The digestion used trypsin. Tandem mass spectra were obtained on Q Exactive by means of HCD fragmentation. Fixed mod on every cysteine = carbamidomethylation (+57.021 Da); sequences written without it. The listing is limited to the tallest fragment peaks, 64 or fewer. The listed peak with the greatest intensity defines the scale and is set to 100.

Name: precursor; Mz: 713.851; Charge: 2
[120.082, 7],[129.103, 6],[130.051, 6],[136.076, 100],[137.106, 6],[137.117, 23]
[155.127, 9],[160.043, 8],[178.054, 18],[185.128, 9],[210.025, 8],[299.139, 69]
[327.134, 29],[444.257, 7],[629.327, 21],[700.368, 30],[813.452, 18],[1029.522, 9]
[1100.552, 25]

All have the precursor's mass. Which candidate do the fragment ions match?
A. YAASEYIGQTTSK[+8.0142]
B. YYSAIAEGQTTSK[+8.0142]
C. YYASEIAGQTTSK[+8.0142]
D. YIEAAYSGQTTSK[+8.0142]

C, peptide YYASEIAGQTTSK[+8.0142]. Ion matches (b and y): 3 for A, 5 for B, 8 for C and 3 for D.

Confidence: confident, 99%
Peak identities: imm. Y = 136.076; y1-H2O = 137.117; y1 = 155.127; IA internal = 185.128; a2 = 299.139; b2 = 327.134; y4 = 444.257; y6 = 629.327; y7 = 700.368; y8 = 813.452; y10 = 1029.522; y11 = 1100.552